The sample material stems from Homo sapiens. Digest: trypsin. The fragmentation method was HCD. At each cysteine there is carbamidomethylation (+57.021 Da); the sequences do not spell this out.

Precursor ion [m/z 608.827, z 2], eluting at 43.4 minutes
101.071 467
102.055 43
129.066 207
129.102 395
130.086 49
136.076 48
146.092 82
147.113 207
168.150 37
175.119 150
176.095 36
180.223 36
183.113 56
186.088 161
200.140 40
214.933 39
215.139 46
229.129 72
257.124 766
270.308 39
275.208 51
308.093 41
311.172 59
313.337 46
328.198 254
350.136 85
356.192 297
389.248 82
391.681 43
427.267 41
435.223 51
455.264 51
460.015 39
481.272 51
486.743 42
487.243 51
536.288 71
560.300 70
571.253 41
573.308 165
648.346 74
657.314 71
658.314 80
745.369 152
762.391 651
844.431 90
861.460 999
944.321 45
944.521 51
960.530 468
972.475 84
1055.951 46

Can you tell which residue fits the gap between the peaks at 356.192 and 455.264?
The spacing comes out at 99.072. That corresponds to valine (V), residue mass 99.068.

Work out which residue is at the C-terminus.
Residue: lysine (K).

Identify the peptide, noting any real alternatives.
AGQVVNQMNKK
P(correct): 0.99

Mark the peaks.
| m/z | ion |
|---|---|
| 147.113 | y1 |
| 275.208 | y2 |
| 389.248 | y3 |
| 648.346 | y5 |
| 762.391 | y6 |
| 861.460 | y7 |
| 960.530 | y8 |
| 573.308 | y10(2+) |
| 129.066 | b2 |
| 257.124 | b3 |
| 356.192 | b4 |
| 455.264 | b5 |
| 129.102 | y1-H2O |
| 130.086 | y1-NH3 |
| 745.369 | y6-NH3 |
| 844.431 | y7-NH3 |
| 536.288 | y9-NH3(2+) |
| 101.071 | a2 |
| 229.129 | a3 |
| 328.198 | a4 |
| 427.267 | a5 |
| 186.088 | internal GQ |

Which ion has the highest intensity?
The m/z 861.460 peak is y7, meaning the last 7 residues (VNQMNKK), charge 1+.